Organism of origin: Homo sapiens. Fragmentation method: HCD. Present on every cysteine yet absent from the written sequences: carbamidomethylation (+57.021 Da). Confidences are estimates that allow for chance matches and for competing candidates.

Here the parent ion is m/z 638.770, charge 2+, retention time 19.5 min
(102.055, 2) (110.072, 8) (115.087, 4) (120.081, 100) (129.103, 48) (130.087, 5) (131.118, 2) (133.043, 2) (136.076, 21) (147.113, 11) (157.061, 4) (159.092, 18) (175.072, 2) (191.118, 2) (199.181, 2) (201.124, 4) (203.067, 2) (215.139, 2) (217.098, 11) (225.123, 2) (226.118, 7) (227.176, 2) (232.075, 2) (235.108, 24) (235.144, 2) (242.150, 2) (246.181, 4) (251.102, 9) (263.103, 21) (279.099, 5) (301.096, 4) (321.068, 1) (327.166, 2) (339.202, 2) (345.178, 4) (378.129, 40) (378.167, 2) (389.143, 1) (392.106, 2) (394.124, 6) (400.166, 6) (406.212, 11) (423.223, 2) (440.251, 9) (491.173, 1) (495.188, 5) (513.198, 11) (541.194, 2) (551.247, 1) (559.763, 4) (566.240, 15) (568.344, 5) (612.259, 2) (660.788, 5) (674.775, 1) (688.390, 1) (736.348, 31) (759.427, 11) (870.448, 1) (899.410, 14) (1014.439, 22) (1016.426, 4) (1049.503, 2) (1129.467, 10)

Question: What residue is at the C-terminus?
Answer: Residue: lysine (K).

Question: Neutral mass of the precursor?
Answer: 1275.525 Da, the result of (m/z minus 1.00728) times 2.

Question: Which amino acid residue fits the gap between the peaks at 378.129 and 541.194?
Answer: The peaks are 163.065 apart, matching tyrosine (Y) with residue mass 163.063.

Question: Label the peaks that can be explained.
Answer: 147.113 (y1); 246.181 (y2); 406.212 (y3); 566.240 (y4); 736.348 (y6); 899.410 (y7); 1014.439 (y8); 1129.467 (y9); 263.103 (b2); 378.129 (b3); 541.194 (b4); 129.103 (y1-H2O); 130.087 (y1-NH3); 235.108 (a2); 513.198 (a4); 232.075 (internal AC); 251.102 (internal DY-CO); 279.099 (internal DY); 321.068 (internal CC); 378.167 (internal DYV); 392.106 (internal ACC); 394.124 (internal DDY); 491.173 (internal VACC); 120.081 (immonium F); 133.043 (immonium C(cam)); 136.076 (immonium Y)

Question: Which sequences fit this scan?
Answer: FDDYVACCVK
Match probability: 99%

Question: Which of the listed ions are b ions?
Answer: b2, b3 and b4.

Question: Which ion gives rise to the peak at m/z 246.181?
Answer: m/z 246.181 represents y2, namely the last 2 residues (VK), charge 1+.